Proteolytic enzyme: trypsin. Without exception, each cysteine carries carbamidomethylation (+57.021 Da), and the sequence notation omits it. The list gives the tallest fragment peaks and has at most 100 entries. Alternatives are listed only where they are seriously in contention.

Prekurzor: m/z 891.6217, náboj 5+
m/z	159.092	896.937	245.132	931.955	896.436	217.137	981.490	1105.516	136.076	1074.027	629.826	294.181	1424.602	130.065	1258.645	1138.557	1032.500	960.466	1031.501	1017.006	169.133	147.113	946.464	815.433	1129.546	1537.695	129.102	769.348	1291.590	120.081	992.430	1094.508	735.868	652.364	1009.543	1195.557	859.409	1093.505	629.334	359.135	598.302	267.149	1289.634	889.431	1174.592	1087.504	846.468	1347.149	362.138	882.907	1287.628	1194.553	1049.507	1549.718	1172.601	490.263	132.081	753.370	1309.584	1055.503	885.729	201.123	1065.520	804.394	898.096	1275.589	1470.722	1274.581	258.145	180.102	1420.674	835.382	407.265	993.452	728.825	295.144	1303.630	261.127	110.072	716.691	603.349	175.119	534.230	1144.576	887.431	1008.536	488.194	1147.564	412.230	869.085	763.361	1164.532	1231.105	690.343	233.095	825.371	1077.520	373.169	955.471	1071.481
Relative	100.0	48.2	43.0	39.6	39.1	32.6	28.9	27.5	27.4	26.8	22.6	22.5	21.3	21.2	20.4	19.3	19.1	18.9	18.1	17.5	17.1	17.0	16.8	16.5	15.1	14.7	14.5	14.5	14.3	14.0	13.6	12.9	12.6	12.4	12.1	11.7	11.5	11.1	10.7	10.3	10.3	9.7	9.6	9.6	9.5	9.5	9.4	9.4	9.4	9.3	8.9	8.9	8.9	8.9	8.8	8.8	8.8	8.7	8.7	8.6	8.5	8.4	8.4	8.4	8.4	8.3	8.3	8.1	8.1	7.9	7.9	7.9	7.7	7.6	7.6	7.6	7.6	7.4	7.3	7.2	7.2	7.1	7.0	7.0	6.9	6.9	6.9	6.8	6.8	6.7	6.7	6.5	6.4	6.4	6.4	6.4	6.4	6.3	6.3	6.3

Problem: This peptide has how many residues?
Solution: 39 residues in total.

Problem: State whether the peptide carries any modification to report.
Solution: No reportable modification.

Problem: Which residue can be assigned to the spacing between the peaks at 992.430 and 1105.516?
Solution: The gap equals 113.086 and corresponds to leucine or isoleucine (L/I), which has a residue mass of 113.084.

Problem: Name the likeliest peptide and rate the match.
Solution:
- EYNKDLDNIWWDGLSGSWQNAVAPSHPDPIAGNHAWHQK	99%

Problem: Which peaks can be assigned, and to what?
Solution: 147.113 y1, 412.230 y3, 1258.645 y11, 629.826 y11++, 1470.722 y13, 735.868 y13++, 804.394 y14++, 896.436 y16++, 931.955 y17++, 981.490 y18++, 1017.006 y19++, 1074.027 y20++, 1231.105 y22++, 869.085 y24+++, 898.096 y25+++, 763.361 b6, 992.430 b8, 1105.516 b9, 1291.590 b10, 825.371 b13++, 129.102 y1-H2O, 258.145 y2-NH3, 887.431 y16-H2O++, 1065.520 y20-NH3++, 1129.546 y21-NH3++, 1087.504 b9-H2O, 1077.520 a9, 201.123 int(LS), 359.135 int(WDG), 373.169 int(DGLS), 488.194 int(WWD), 534.230 int(PSHPD), 110.072 immonium H, 136.076 immonium Y, 159.092 immonium W, 896.937 y16++ iso1

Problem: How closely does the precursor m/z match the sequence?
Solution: We calculate m/z 891.6211, so the error is +0.7 ppm.

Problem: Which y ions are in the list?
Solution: y1, y3, y11, y13, y14, y16, y17, y18, y19, y20, y22, y24 and y25.